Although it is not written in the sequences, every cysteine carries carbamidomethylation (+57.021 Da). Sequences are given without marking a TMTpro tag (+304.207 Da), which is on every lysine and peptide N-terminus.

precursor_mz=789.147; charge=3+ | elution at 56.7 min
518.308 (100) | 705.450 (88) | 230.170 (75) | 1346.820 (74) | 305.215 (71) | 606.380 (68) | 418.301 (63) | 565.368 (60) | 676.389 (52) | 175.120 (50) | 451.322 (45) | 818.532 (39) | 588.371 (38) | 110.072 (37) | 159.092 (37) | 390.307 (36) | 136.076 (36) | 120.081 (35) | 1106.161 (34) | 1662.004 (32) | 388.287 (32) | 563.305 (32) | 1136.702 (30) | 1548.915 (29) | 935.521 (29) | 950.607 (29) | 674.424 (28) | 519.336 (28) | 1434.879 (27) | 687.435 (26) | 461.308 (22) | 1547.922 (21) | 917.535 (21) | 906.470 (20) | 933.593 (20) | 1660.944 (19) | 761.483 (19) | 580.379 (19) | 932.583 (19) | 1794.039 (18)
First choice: LTSVLNSPLWKPVFR
Reliability: secure
Intensity explained: 56%; Cleavages seen: 10 of 14; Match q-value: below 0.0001; Source protein: Zinc finger ZZ-type and EF-hand domain-containing protein 1 (Zzef1, Q5SSH7); Residues: 1241-1255; Protein's organism: Mus musculus; Neutral mass: 2364.419 Da
Annotation:
518.308 (100) = y4 | 705.450 (88) = b4 | 230.170 (75) = none | 1346.820 (74) = y8 | 305.215 (71) = intact tag | 606.380 (68) = b3 | 418.301 (63) = b1 | 565.368 (60) = none | 676.389 (52) = none | 175.120 (50) = y1 | 451.322 (45) = none | 818.532 (39) = b5 | 588.371 (38) = b3-H2O | 110.072 (37) = none | 159.092 (37) = imm. W | 390.307 (36) = a1 | 136.076 (36) = none | 120.081 (35) = imm. F | 1106.161 (34) = none | 1662.004 (32) = none | 388.287 (32) = none | 563.305 (32) = none | 1136.702 (30) = y6 | 1548.915 (29) = y10 iso1 | 935.521 (29) = none | 950.607 (29) = y5 | 674.424 (28) = none | 519.336 (28) = none | 1434.879 (27) = none | 687.435 (26) = b4-H2O | 461.308 (22) = none | 1547.922 (21) = y10 | 917.535 (21) = none | 906.470 (20) = none | 933.593 (20) = y5-NH3 | 1660.944 (19) = none | 761.483 (19) = none | 580.379 (19) = none | 932.583 (19) = b6 | 1794.039 (18) = none

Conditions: The material is from Mus musculus. Conditions of this sample: material: medial prefrontal cortex. The proteins had been digested by trypsin. The instrument was Orbitrap Fusion Lumos.